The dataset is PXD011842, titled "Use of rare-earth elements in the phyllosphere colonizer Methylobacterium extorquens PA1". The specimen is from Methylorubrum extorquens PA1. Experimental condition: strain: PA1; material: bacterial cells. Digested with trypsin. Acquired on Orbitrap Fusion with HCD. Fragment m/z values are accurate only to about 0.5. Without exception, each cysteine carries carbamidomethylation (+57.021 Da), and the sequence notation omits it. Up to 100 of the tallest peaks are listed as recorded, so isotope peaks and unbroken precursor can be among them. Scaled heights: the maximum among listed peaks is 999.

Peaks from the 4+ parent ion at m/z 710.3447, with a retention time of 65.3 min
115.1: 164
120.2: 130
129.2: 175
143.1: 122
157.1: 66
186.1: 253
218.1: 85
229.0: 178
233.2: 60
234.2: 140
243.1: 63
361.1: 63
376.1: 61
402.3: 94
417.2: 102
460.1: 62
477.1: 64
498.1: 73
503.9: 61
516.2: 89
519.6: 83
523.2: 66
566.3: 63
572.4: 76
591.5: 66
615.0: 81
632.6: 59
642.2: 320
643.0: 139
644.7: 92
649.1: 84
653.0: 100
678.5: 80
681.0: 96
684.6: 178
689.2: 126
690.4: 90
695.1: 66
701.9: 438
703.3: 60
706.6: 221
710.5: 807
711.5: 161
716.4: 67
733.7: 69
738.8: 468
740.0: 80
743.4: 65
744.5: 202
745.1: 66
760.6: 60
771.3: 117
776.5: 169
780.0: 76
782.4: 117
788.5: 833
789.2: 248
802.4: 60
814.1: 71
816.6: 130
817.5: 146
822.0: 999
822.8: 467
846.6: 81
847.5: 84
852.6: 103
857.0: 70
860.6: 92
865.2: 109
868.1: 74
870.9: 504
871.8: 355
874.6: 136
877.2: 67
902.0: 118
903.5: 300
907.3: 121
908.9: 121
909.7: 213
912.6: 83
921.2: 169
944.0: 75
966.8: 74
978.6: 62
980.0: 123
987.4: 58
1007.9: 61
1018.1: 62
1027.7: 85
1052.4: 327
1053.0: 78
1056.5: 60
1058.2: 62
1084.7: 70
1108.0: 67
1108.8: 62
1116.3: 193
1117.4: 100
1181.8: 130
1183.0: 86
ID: (carb)-ANFTMQFDHYEEVPRGEADKVIAK - 75%
Fragment ions:
115.1	b1
120.2	imm F
129.2	y1-18
218.1	y2
229.0	b2
376.1	b3
477.1	b4
642.2	y12(2+)
701.9	y18(3+)
706.6	y13(2+)
744.5	y7
771.3	y14(2+)
788.5	y20(3+)
822.0	y21(3+)
852.6	y15(2+)
870.9	y22(3+)
874.6	b22(3+)
908.9	y23(3+)
921.2	y16(2+)
978.6	y17(2+)
1052.4	y18(2+)
1116.3	y19(2+)
1181.8	y20(2+)